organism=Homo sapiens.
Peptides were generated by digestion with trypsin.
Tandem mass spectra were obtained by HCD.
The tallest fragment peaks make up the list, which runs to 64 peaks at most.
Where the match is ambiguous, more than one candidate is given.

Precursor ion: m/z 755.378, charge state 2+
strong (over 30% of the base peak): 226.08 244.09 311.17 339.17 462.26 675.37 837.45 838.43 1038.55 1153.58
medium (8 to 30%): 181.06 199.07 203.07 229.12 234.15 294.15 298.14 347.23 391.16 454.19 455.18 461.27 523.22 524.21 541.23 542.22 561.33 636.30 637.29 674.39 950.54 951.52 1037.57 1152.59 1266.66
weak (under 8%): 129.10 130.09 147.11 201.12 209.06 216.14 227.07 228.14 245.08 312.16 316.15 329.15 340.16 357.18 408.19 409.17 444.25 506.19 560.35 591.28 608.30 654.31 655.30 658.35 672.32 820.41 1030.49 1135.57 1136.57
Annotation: 147.11 -> y(1), 234.15 -> y(2), 347.23 -> y(3), 462.26 -> y(4), 561.33 -> y(5), 675.37 -> y(6), 838.43 -> y(7), 951.52 -> y(8), 1038.55 -> y(9), 1153.58 -> y(10), 1266.66 -> y(11), 244.09 -> b(2), 357.18 -> b(3), 672.32 -> b(6), 129.10 -> y(1)-H2O, 130.09 -> y(1)-NH3, 216.14 -> y(2)-H2O, 444.25 -> y(4)-H2O, 658.35 -> y(6)-NH3, 1135.57 -> y(10)-H2O, 1136.57 -> y(10)-NH3, 226.08 -> b(2)-H2O, 227.07 -> b(2)-NH3, 339.17 -> b(3)-H2O, 340.16 -> b(3)-NH3, 454.19 -> b(4)-H2O, 455.18 -> b(4)-NH3, 541.23 -> b(5)-H2O, 542.22 -> b(5)-NH3, 654.31 -> b(6)-H2O, 655.30 -> b(6)-NH3, 1030.49 -> b(9)-H2O, 201.12 -> internal SL, 203.07 -> internal DS, 228.14 -> internal NI, 229.12 -> internal ID, 298.14 -> internal IDS-H2O, 316.15 -> internal IDS
Best candidate: ENIDSLYNVN[Deamidated]LSK, good, 90%; else ENIDSLYN[Deamidated]VNLSK, speculative, 5%
The doubt is over which residue is modified.
PTMs: deamidation on N10 | Monoisotopic mass: 1508.7359 Da | Bond coverage: 11 of 12 | Protein's organism: Homo sapiens | Observed mass: 1508.741 Da | Order not fixed by the main ion series: E1-N2